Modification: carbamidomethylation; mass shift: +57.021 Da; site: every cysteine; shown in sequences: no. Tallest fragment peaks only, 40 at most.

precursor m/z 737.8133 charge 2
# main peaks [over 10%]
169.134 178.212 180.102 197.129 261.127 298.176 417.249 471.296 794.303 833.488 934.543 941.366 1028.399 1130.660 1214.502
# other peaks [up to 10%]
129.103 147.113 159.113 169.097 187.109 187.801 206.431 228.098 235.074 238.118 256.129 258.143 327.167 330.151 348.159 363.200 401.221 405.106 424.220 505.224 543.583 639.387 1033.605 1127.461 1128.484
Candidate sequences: {"LM[Oxidation]SVSFCEDNEK": "near certain"}
Explained intensity: 38%
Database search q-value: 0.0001
Assigned peaks: y1-H2O = 129.103, y1 = 147.113, b2-CH4SO = 197.129, y2-H2O = 258.143, b2 = 261.127, b3-H2O = 330.151, b3 = 348.159, int CED = 405.106, y4 = 505.224, y6 = 794.303, y7 = 941.366, y8 = 1028.399, y9 = 1127.461, y10 = 1214.502

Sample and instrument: The study covers Spodoptera frugiperda and Trichoplusia ni. Sample conditions: strain: High Five; material: cells; extract: tryptic peptides, high pH reversed-phase prefractionated; method: MaxQuant Andromeda peak list, HCD FTMS. Enzyme used for proteolysis: trypsin. Charge deconvolution was applied to those fragments whose charge was readable.